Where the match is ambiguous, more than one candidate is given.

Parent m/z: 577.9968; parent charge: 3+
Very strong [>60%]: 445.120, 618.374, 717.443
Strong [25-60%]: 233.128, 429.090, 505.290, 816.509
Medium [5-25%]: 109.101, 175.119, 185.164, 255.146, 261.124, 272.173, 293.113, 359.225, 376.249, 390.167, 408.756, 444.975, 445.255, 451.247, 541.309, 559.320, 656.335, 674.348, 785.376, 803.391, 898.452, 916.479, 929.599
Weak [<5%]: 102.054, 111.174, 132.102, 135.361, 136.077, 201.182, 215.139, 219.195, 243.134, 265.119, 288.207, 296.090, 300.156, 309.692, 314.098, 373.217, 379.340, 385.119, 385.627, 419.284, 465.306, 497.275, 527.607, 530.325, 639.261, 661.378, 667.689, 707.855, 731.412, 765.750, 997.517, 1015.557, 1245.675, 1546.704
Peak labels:
175.119,y(1)
272.173,y(2)
373.217,y(3)
559.320,y(5)
674.348,y(6)
803.391,y(7)
916.479,y(8)
1015.557,y(9)
376.249,b(1)
505.290,b(2)
618.374,b(3)
717.443,b(4)
816.509,b(5)
929.599,b(6)
255.146,y(2)-NH3
541.309,y(5)-H2O
656.335,y(6)-H2O
785.376,y(7)-H2O
898.452,y(8)-H2O
997.517,y(9)-H2O
215.139,internal-EL-CO
243.134,internal-EL
102.054,imm(E)
Possible sequences:
- [iTRAQ8plex]-AELVVIEDSVTPR (secure, 99%)
Modified residues: an iTRAQ 8-plex tag on the N-terminus
Calculated mass: 1730.9721 Da
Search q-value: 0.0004
Measured neutral mass: 1730.969 Da
Residues whose order the peaks leave open: S9-V10

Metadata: Sample: Rattus rattus. The sample: material: INS-1E insulinoma cells; strain: INS-1E. Enzymatic digestion was performed using trypsin. Spectra from LTQ Orbitrap Velos, fragmentation method HCD.